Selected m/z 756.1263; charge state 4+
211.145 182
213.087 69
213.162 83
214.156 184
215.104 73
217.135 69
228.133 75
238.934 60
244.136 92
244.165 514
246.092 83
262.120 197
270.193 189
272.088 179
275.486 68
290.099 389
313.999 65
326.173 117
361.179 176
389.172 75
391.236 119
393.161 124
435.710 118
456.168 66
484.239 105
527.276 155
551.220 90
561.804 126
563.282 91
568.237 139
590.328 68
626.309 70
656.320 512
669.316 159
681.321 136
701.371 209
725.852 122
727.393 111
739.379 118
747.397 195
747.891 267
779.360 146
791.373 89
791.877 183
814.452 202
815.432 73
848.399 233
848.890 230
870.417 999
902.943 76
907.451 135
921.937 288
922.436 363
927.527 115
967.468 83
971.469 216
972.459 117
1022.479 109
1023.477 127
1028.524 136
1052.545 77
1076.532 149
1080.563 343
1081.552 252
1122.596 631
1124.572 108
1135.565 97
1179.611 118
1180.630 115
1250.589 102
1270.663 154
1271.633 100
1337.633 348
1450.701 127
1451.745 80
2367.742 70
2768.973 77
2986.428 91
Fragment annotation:
- y5, 563.282
- y7 +SE, 779.360
- y8 +K, 907.451
- y9 +D, 1022.479
- y10 +I, 1135.565
- y11 +D, 1250.589
- y12 +S, 1337.633
- y12 2+, 669.316
- y13 +I, 1450.701
- y13 2+, 725.852
- y14 2+ +M, 791.373
- y15 2+ +N, 848.399
- y16 2+ +F, 921.937
- y17 2+ +V, 971.469
- y19 2+ +PL, 1076.532
- b2 +RL, 270.193
- b4 +PC(cam), 527.276
- b5 +E, 656.320
- b7 +VD, 870.417
- b7 2+, 435.710
- b8 +P, 967.468
- b8 2+, 484.239
- b9 +L, 1080.563
- b10 +V, 1179.611
- int. DPL, 326.173
- int. FNM, 393.161
- y16 2+ iso1, 922.436
- y9 iso1, 1023.477
ID: RLPC(cam)EVDPLVFNMISDIDKSENSTNK - firm, 99%
Neutral mass: 3020.476 Da
Order taken from the database: R1-L2, P3-C4, V6-D7, S20-E21, N22-K26

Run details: The sample: organism: Plasmodium falciparum; strain: NF54; extract: streptavidin pull-down of biotinylated proteins; method: nanoLC-MS/MS Orbitrap Exploris 480 DDA positive mode. Digested with trypsin. Fragmentation type: HCD.